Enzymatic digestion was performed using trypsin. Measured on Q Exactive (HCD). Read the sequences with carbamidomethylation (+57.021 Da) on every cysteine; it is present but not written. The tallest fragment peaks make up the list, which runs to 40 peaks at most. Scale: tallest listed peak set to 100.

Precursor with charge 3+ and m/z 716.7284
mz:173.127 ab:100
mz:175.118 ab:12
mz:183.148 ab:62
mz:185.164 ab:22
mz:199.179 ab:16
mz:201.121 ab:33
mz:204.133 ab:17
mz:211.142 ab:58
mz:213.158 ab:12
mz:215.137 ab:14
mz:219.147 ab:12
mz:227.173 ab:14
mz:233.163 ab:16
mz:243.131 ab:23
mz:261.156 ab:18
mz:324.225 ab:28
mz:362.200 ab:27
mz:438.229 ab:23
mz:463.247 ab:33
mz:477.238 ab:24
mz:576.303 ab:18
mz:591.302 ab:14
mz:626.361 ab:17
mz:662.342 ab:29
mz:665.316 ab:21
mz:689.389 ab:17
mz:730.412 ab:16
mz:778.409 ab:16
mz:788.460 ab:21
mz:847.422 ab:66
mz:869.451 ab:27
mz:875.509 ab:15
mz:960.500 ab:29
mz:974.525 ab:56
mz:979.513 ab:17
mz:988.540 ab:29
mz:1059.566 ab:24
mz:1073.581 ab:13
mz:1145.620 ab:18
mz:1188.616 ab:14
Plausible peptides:
* SIPLLLEGHDLLGQAQTGTGK (prob. 0.99)
Chemical formula: C94H158N26O31 | Intensity explained: 65% | Cleavages seen: 11 of 20 | Observed mass: 2147.163 Da | Order taken from the database: S1-I2, P3-L4, L5-H9, G13-Q14, G18-T19, G20-K21
Labelled peaks: 173.127 -> a2, 183.148 -> internal IP-CO, 199.179 -> internal LL-CO, 201.121 -> b2, 204.133 -> y2, 211.142 -> internal IP, 215.137 -> internal LE-CO, 227.173 -> internal LL, 243.131 -> internal LE, 324.225 -> internal IPL, 362.200 -> y4, 463.247 -> y5, 591.302 -> y6, 662.342 -> y7, 847.422 -> y9, 869.451 -> y17²⁺, 960.500 -> y10, 974.525 -> y19²⁺, 1073.581 -> y11, 1188.616 -> y12